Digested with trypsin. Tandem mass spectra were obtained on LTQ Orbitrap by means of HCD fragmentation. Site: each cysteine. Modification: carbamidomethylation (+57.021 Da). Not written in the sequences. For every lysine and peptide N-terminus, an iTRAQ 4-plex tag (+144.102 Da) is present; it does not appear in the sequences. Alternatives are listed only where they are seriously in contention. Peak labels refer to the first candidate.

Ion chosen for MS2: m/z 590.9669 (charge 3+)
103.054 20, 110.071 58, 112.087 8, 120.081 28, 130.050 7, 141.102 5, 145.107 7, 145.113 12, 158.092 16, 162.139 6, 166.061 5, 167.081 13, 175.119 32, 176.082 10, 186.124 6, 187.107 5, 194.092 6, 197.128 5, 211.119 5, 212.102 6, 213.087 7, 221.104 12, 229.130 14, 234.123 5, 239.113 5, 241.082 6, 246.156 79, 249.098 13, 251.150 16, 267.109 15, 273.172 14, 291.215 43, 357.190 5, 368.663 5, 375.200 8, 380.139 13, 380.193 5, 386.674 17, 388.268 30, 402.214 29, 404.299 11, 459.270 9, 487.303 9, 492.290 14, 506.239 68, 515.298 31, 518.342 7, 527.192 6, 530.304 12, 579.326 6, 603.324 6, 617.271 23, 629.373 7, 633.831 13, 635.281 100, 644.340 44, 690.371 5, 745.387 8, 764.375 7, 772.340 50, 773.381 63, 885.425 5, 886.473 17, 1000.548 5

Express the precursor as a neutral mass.
Result 1769.879 Da; calc: (m/z − 1.00728) × 3.

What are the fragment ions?
mz,ion
175.119,y1 +R
246.156,y2 +A
375.200,y3 +E
506.239,y4 +M
635.281,y5 +E
772.340,y6 +H
386.674,y6 2+
885.425,y7 +L
273.172,b1 +Q
402.214,b2 +E
515.298,b3 +L
644.340,b4 +E
773.381,b5 +E
886.473,b6 +I
158.092,y1-NH3
229.130,y2-NH3
357.190,y3-H2O
617.271,y5-H2O
487.303,a3
745.387,a5
239.113,HE-CO internal
249.098,HE-H2O internal
251.150,LH internal
267.109,HE internal
380.193,LHE internal
527.192,HEME internal
110.071,imm. H
112.087,imm. R-NH3

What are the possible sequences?
#1 QELEEILHEMEAR 99%

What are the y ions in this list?
y1, y2, y3, y4, y5, y6 and y7.

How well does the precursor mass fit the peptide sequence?
The m/z should be 590.9653 in theory, so the error is +2.8 ppm.

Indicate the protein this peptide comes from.
Myosin-11 (MYH11, P35749), residues 918 to 930.

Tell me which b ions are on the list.
b1, b2, b3, b4, b5 and b6.